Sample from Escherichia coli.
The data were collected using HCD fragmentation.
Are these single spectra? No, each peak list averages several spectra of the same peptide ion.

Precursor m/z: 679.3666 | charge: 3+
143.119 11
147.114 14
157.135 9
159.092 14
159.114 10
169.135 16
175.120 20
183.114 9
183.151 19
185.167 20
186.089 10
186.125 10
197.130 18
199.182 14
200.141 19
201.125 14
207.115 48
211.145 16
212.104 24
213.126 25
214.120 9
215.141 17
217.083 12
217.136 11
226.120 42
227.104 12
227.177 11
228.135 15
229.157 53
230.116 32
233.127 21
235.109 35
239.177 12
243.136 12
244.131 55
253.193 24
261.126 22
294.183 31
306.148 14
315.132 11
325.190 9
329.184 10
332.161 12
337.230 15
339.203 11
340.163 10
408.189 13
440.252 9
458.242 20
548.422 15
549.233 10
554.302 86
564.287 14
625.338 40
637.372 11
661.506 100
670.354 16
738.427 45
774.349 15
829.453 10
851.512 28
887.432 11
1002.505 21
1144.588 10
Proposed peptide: AYAENPQIANLLLAPYFK
Confidence: 99%
Mods: none
Calculated mass: 2035.0779 Da
Order not fixed by the main ion series: A1-Y2, E4-N5, P6-Q7, A9-L11, P15-Y16
Peaks accounted for: 554.302 [y4]; 207.115 [a2]; 738.427 [y6]; 625.338 [y5]; 235.109 [b2]; 294.183 [y2]; 851.512 [y7]; 774.349 [b7]; 306.148 [b3]; 147.114 [y1]; 408.189 [int PYF]; 332.161 [int APY]; 887.432 [b8]; 339.203 [int PQI]; 637.372 [int PQIANL]; 315.132 [int AEN]; 340.163 [int NPQ]; 549.233 [b5]